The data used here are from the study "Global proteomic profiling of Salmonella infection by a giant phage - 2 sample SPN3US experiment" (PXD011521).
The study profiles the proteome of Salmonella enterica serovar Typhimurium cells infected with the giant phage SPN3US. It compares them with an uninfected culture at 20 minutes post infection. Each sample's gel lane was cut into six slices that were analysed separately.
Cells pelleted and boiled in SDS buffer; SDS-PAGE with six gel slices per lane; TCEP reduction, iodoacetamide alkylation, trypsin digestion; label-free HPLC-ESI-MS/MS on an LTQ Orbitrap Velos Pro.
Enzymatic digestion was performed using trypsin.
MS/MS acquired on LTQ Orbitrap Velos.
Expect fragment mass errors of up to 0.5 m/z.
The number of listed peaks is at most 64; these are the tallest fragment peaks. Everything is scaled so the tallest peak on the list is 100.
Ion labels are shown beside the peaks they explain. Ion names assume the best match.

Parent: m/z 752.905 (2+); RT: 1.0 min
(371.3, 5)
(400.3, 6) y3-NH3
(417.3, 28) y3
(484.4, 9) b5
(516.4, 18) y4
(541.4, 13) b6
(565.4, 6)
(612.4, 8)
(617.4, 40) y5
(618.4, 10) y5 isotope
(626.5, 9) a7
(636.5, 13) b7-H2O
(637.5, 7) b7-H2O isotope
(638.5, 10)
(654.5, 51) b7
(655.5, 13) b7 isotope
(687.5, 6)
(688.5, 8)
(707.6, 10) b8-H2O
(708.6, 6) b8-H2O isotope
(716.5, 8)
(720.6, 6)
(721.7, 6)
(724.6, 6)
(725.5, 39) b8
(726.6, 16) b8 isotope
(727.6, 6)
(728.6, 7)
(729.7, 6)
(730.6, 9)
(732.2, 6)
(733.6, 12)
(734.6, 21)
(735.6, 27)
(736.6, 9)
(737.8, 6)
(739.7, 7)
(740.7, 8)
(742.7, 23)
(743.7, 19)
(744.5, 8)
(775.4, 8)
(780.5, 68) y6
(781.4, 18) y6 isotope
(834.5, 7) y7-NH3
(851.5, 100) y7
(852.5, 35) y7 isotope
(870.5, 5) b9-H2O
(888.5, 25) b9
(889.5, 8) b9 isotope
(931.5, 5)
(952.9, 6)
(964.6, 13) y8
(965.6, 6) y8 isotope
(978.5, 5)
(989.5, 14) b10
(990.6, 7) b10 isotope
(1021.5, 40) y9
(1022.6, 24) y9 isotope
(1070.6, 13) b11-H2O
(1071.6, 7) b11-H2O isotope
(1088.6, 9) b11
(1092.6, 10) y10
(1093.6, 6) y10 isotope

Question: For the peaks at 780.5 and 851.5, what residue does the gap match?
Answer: The interval measures 71.0 and matches alanine (A), residue mass 71.0.

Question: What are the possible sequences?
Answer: LLDAAGIAYTVNQR
Posterior probability: 99%

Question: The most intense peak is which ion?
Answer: m/z 851.5 corresponds to y7, i.e. the last 7 residues (AYTVNQR), charge 1+.

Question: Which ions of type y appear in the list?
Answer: y3, y4, y5, y6, y7, y8, y9 and y10.